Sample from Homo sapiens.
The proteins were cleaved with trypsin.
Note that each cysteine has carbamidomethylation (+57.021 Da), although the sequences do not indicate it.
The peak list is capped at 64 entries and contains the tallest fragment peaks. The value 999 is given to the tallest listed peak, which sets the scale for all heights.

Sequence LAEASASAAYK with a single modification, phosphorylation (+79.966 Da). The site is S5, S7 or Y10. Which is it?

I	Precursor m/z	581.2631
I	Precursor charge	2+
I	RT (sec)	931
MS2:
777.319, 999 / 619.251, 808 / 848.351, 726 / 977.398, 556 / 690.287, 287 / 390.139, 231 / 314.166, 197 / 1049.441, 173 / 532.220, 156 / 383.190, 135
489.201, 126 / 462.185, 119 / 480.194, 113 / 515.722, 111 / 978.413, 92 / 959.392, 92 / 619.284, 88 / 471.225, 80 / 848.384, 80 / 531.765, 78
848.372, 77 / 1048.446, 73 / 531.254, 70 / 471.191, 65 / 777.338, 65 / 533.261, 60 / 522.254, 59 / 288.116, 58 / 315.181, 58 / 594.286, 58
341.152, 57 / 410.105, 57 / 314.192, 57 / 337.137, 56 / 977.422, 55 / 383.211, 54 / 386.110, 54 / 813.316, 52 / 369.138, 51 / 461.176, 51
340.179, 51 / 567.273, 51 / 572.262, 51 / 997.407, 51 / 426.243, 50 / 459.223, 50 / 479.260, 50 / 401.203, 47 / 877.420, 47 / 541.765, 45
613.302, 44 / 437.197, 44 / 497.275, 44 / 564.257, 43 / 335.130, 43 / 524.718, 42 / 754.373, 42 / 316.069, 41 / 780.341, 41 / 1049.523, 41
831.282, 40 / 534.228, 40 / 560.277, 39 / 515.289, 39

The assignment to Y10 agrees with y2 at 390.139, y3 at 461.176 and y4 at 532.220, while the assignment to S7 does not. The ion evidence from y2 at 390.139, y5 at 619.251 and y6 at 690.287 matches a modified Y10 and not a modification on S5. The modification is placed on Y10, which gives LAEASASAAY[Phospho]K.

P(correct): 99%
Fragment ions:
288.12	EAS internal
314.17	b3
337.14	y6-NH3²⁺
386.11	AAY[Phospho] internal
390.14	y2
461.18	y3
480.19	y9-H2O²⁺
489.20	y9²⁺
515.72	y10-H2O²⁺
524.72	y10²⁺
532.22	y4
572.26	parent-H2O²⁺
619.25	y5
690.29	y6
754.37	b9-H2O
777.32	y7
848.35	y8
959.39	y9-H2O
977.40	y9
997.41	b10-H2O
1048.45	y10